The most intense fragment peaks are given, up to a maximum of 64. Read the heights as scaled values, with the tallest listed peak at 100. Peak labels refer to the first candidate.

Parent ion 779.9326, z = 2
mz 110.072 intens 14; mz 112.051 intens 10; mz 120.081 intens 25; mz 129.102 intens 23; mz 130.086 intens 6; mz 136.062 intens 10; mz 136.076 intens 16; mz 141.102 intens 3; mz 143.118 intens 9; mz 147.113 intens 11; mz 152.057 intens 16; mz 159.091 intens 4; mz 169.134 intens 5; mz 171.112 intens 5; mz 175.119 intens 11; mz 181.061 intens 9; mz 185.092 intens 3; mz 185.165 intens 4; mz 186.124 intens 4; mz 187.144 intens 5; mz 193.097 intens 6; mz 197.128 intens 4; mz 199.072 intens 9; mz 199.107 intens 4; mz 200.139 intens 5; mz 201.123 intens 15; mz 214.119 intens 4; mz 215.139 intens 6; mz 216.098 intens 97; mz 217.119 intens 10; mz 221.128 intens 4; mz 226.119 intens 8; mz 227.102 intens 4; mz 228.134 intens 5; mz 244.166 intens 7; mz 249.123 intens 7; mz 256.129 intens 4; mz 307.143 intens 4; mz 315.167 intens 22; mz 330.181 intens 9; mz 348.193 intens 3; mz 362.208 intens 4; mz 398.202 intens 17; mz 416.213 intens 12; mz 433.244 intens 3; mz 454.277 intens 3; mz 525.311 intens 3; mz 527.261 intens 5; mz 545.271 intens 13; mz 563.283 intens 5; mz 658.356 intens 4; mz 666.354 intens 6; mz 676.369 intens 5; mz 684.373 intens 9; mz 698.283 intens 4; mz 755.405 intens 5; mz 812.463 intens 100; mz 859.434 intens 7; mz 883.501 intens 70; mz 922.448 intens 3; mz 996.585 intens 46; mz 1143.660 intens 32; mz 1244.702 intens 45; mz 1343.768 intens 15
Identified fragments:
147.113: y1
812.463: y7
883.501: y8
996.585: y9
1143.660: y10
1244.702: y11
1343.768: y12
216.098: b2
315.167: b3
416.213: b4
563.283: b5
676.369: b6
129.102: y1-H2O
130.086: y1-NH3
199.072: b2-NH3
398.202: b4-H2O
545.271: b5-H2O
658.356: b6-H2O
169.134: internal PV-CO
197.128: internal PV
200.139: internal QV-CO
201.123: internal VT
221.128: internal TF-CO
228.134: internal QV
249.123: internal TF
330.181: internal VTF-H2O
348.193: internal VTF
362.208: internal TFL
433.244: internal TFLA
454.277: internal PVTR
666.354: internal PVTRPD
120.081: F immonium
Peptide: SQVTFLAPVTRPDK, probability 99%
Chemical formula: C70H115N19O21
Theoretical neutral mass: 1557.8515 Da
Precursor error: -0.5 ppm
Explained intensity: 75%
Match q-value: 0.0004
From protein: Oxaloacetate tautomerase Fahd2a, mitochondrial (Fahd2a, Q3TC72)
Organism: Mus musculus
Observed mass: 1557.851 Da
Order not fixed by the main ion series: S1-Q2, P8-D13

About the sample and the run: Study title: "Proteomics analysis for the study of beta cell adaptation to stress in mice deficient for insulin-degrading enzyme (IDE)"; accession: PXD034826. Sampled organism(s): Mus musculus. Protease: trypsin. Which instrument? timsTOF. These are deconvoluted peaks, so an ion of higher charge, the precursor included, can appear at its 1+ m/z.